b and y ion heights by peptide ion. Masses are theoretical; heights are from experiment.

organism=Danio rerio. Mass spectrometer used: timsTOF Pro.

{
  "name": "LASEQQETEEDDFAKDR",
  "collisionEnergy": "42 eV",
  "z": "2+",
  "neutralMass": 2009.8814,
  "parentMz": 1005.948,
  "peak_mz": [185.1284,290.1459,401.2031,418.2408,489.2780,529.2617,636.3464,657.3203,751.3734,786.3629,866.4003,887.4105,995.4429,1124.4855,1225.5331],
  "abundance": [742,545,439,606,439,1000,545,682,727,167,773,318,167,136,712],
  "ion": ["b2","y2","b4","y3","y4","b5","y5","b6","y6","b7","y7","b8","y8","y9","y10"]
}

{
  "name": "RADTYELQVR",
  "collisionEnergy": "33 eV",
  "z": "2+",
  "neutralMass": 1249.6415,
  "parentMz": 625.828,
  "peak_mz": [274.1874,343.1725,402.2459,515.3300,607.2834,644.3726,736.3260,807.4359,849.4101,908.4836,977.4687,1023.5106,1076.5371,1094.5476],
  "abundance": [1000,726,196,902,765,726,765,196,961,863,588,353,784,765],
  "ion": ["y2","b3","y3","y4","b5","y5","b6","y6","b7","y7","b8","y8","b9","y9"]
}

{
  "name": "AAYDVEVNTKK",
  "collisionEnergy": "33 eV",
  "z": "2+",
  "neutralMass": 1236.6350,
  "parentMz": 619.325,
  "peak_mz": [275.2078,306.1448,376.2554,421.1718,490.2984,520.2402,589.3668,649.2828,718.4094,817.4778,932.5048,1095.5681,1166.6052],
  "abundance": [190,128,379,364,523,420,1000,67,785,385,297,123,97],
  "ion": ["y2","b3","y3","b4","y4","b5","y5","b6","y6","y7","y8","y9","y10"]
}

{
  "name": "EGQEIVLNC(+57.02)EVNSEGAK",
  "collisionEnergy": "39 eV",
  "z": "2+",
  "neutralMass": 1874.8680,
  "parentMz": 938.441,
  "peak_mz": [275.1714,315.1299,404.2140,444.1725,491.2460,557.2566,605.2889,656.3250,704.3574,769.4091,833.4000,883.4520,993.4306,1043.4827,1107.4735,1220.5576,1319.6260,1432.7101],
  "abundance": [278,533,311,589,422,1000,456,478,400,489,311,111,367,111,544,755,122,133],
  "ion": ["y3","b3","y4","b4","y5","b5","y6","b6","y7","b7","y8","b8","y9","b9","y10","y11","y12","y13"]
}

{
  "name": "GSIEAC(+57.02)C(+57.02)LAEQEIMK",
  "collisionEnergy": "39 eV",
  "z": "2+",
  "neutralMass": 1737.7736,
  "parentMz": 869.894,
  "peak_mz": [258.1448,278.1533,387.1874,391.2374,458.2245,520.2800,618.2552,648.3385,777.3811,778.2858,848.4182,891.3699,961.5023,962.4070,1091.4496,1121.5330,1281.5636,1352.6007,1481.6433],
  "abundance": [176,397,1000,374,824,92,344,305,511,275,748,313,389,145,84,168,191,214,336],
  "ion": ["b3","y2","b4","y3","b5","y4","b6","y5","y6","b7","y7","b8","y8","b9","b10","y9","y10","y11","y12"]
}

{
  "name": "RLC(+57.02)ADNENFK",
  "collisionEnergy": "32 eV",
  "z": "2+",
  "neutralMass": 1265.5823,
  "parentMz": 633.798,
  "peak_mz": [270.1924,294.1812,408.2242,430.2231,501.2602,616.2872,651.3097,730.3301,766.3366,837.3737,859.3727,973.4156,997.4044,1110.4884,1120.4840],
  "abundance": [92,580,313,405,215,1000,231,267,118,103,308,56,205,113,46],
  "ion": ["b2","y2","y3","b3","b4","b5","y5","b6","y6","y7","b7","b8","y8","y9","b9"]
}

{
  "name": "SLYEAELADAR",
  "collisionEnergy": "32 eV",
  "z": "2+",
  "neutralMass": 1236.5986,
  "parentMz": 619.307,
  "peak_mz": [246.1561,361.1830,364.1867,432.2201,493.2293,545.3042,564.2664,674.3468,693.3090,745.3839,806.3931,874.4265,1037.4899,1150.5739],
  "abundance": [516,298,290,379,226,548,314,927,347,516,323,1000,508,298],
  "ion": ["y2","y3","b3","y4","b4","y5","b5","y6","b6","y7","b7","y8","y9","y10"]
}

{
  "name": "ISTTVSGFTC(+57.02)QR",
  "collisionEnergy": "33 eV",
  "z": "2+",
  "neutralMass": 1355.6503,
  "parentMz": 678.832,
  "peak_mz": [302.1711,303.1775,403.2187,463.2082,502.2871,564.2559,589.3192,646.3406,711.3243,768.3458,855.3777,954.4462,1055.4939,1156.5415,1243.5736],
  "abundance": [322,330,626,287,304,191,348,209,348,565,1000,304,313,383,191],
  "ion": ["b3","y2","b4","y3","b5","y4","b6","b7","y5","y6","y7","y8","y9","y10","y11"]
}

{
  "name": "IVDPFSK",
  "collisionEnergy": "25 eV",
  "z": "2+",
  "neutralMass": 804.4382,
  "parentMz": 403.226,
  "peak_mz": [234.1448,328.1867,381.2133,478.2660,593.2930,692.3614],
  "abundance": [232,222,670,1000,541,490],
  "ion": ["y2","b3","y3","y4","y5","y6"]
}

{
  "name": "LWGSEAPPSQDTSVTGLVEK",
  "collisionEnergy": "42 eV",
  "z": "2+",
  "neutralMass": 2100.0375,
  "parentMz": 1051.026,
  "peak_mz": [300.1707,357.1921,375.2238,444.2242,488.3079,545.3293,573.2667,644.3038,646.3770,741.3566,745.4454,832.4775,925.4414,933.5251,1048.5521,1053.5000,1168.5270,1176.6107,1360.6954,1457.7482,1528.7853],
  "abundance": [127,127,212,291,151,121,188,1000,418,212,230,79,249,267,321,249,242,279,146,279,133],
  "ion": ["b2","b3","y3","b4","y4","y5","b5","b6","y6","b7","y7","y8","b9","y9","y10","b10","b11","y11","y13","y14","y15"]
}

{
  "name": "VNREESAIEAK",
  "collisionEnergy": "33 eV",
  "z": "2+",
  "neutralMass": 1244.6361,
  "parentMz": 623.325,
  "peak_mz": [218.1499,347.1925,460.2766,499.2623,618.3457,628.3049,715.3369,747.3883,786.3741,876.4309,899.4581,1028.5007,1099.5378],
  "abundance": [494,494,938,457,1000,716,556,247,593,111,790,667,580],
  "ion": ["y2","y3","y4","b4","y6","b5","b6","y7","b7","y8","b8","b9","b10"]
}

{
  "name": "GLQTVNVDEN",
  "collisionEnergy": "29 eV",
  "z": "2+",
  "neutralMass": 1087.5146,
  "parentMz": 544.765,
  "peak_mz": [299.1714,377.1303,400.2191,476.1987,499.2875,590.2416,613.3304,689.3101,712.3988,827.4258,956.4683],
  "abundance": [260,831,1000,545,493,896,480,130,286,117,364],
  "ion": ["b3","y3","b4","y4","b5","y5","b6","y6","b7","b8","b9"]
}